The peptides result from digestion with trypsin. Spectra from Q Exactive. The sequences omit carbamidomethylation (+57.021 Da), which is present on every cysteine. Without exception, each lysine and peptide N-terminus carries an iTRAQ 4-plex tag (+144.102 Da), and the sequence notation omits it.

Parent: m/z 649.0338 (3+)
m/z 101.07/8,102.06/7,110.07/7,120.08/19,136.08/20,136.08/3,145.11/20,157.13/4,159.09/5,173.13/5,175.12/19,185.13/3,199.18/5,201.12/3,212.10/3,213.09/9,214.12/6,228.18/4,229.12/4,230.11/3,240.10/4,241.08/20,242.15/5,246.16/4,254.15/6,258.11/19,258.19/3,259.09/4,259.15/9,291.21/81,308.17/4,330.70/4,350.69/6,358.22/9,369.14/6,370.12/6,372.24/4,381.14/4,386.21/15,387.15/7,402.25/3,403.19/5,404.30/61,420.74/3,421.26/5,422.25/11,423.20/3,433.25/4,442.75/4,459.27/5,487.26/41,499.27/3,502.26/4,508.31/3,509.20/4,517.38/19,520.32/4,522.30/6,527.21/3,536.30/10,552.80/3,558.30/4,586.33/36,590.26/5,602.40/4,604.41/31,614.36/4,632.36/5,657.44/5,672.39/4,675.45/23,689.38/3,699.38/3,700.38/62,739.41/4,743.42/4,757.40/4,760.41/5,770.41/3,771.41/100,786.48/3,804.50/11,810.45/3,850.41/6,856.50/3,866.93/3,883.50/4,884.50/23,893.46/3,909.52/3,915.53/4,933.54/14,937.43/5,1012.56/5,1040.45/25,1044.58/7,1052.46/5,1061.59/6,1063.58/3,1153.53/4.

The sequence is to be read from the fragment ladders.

Taking the precursor at m/z 649.0338 with its charge of 3+, we get a neutral mass of 1944.080 Da.

Reading the y ions from the C-terminus, with water plus a proton (19.018) as the start:
y1 291.21: +272.19 = K(+144.10)
y2 404.30: +113.09 = L/I
y3 517.38: +113.08 = L/I
y4 604.41: +87.03 = S
y5 675.45: +71.04 = A
y6 804.50: +129.05 = E
y7 933.54: +129.04 = E
y8 1061.59: +128.05 = Q
Beyond the last y ion, up to the whole peptide (MH+): 883.50 = a gap, left open

From a start of one proton (1.007), the b ions read from the N-terminal end:
b1 259.15: +258.14 = N with the terminal +144.10
b2 358.22: +99.07 = V
b3 487.26: +129.04 = E
b4 586.33: +99.07 = V
b5 700.38: +114.05 = N
b6 771.41: +71.03 = A
b7 884.50: +113.09 = L/I
b8 1012.56: +128.06 = Q

Match = NVEVNAIQEEASLLK, mass (calc.) = 1944.077 Da. The ladders do not distinguish L from I.

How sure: very high, 99%
Fragment matches: 101.07: Q immonium, 102.06: E immonium, 145.11: cleaved tag, 157.13: internal-AI-CO, 173.13: internal-SL-CO, 185.13: internal-AI, 201.12: internal-SL, 214.12: internal-VN, 229.12: internal-VE, 230.11: internal-QE-CO, 240.10: internal-QE-H2O, 241.08: internal-EE-H2O, 242.15: internal-IQ, 258.11: internal-QE, 259.09: internal-EE, 259.15: b1+, 291.21: y1+, 358.22: b2+, 369.14: internal-QEE-H2O, 387.15: internal-QEE, 404.30: y2+, 459.27: a3+, 487.26: b3+, 517.38: y3+, 522.30: y8-H2O++, 586.33: b4+, 604.41: y4+, 614.36: y10-H2O++, 657.44: y5-H2O+, 675.45: y5+, 700.38: b5+, 743.42: a6+, 771.41: b6+, 786.48: y6-H2O+, 804.50: y6+, 856.50: a7+, 884.50: b7+, 915.53: y7-H2O+, 933.54: y7+, 1012.56: b8+, 1044.58: y8-NH3+, 1061.59: y8+